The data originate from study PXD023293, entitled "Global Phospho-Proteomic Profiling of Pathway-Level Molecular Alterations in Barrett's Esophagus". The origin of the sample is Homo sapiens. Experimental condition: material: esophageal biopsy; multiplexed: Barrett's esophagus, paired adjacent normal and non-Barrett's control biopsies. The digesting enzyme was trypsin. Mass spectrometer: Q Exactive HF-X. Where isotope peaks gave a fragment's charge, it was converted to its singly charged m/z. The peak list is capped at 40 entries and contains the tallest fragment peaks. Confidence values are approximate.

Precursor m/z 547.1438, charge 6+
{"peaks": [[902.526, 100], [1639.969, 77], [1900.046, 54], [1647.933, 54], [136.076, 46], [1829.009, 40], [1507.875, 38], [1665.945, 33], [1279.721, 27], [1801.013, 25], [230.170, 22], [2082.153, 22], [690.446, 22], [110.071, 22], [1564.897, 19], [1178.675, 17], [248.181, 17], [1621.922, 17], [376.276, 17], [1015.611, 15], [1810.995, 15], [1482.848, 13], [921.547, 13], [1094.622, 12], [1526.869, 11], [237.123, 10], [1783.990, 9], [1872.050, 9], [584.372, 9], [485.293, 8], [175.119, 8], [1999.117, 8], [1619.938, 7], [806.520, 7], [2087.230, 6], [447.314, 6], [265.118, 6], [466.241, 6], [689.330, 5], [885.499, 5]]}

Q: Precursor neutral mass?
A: 3276.819 Da. Working: subtract the proton mass 1.00728 from the m/z, then multiply by 6.

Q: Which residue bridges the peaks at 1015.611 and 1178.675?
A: The spacing of 163.064 matches tyrosine (Y), whose residue mass is 163.063.

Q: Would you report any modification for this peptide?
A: Yes, specifically a TMT 6/10/11-plex tag on the N-terminus, a TMT 6/10/11-plex tag on K8 and a TMT 6/10/11-plex tag on K20.

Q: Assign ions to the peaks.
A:
175.12 → y_1 +R
690.45 → y_4 +K[TMT6plex]TG
902.53 → y_6 +PD
1015.61 → y_7 +I
1178.68 → y_8 +Y
1279.72 → y_9 +T
806.52 → b_5
921.55 → b_6 +D
1507.88 → b_9 +NK[TMT6plex]D
1564.90 → b_10 +G
1665.95 → b_11 +T
1829.01 → b_12 +Y
1900.05 → b_13 +A
1999.12 → b_14 +V
885.50 → y_6-NH3
1647.93 → b_11-H2O
1811.00 → b_12-H2O
2082.15 → b_15-H2O
1801.01 → a_12
1872.05 → a_13
237.12 → internal-TY-CO
265.12 → internal-TY
110.07 → immonium H
136.08 → immonium Y
230.17 → tag ion

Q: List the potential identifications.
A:
  [TMT6plex]-RAIVHDNK[TMT6plex]DGTYAVTYIPDK[TMT6plex]TGR: 0.99

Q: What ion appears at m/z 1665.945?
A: The ion b_11 accounts for m/z 1665.945: the first 11 residues (RAIVHDNKDGT), charge 1+.

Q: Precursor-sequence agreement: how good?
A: Taking 547.1437 as the calculated m/z, the error equals +0.1 ppm.

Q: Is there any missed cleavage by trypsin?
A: 3: after R1, K8 and K20.

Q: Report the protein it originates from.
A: Filamin-B (FLNB, O75369), residues 1565 to 1587.